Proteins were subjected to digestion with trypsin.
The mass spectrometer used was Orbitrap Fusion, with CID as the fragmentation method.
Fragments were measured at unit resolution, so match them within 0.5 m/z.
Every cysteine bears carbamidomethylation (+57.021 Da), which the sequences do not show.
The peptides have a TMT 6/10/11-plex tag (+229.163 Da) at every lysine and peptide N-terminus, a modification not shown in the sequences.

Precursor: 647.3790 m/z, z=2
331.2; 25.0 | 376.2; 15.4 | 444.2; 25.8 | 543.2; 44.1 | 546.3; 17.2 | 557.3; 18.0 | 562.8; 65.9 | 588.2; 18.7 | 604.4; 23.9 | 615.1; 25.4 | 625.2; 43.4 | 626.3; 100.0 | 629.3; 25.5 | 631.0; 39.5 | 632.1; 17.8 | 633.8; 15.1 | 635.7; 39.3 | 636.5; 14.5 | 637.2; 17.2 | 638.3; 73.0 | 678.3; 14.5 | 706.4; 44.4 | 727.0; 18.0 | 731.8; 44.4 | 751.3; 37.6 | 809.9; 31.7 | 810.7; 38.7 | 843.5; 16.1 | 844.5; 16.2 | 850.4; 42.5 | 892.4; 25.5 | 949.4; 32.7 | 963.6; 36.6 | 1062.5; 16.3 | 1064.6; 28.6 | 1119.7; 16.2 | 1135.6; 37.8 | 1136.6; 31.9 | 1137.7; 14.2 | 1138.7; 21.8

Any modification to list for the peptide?
No.

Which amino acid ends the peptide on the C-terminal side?
Residue: arginine (R).

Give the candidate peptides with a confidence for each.
  TIVYWGIGR (0.99)

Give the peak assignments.
* 588.2 = y5
* 751.3 = y6
* 376.2 = y6++
* 850.4 = y7
* 963.6 = y8
* 331.2 = b1
* 444.2 = b2
* 543.2 = b3
* 706.4 = b4
* 892.4 = b5
* 949.4 = b6
* 1062.5 = b7
* 1119.7 = b8
* 678.3 = a4
* 638.3 = precursor-H2O++

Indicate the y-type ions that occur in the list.
y5, y6, y7 and y8.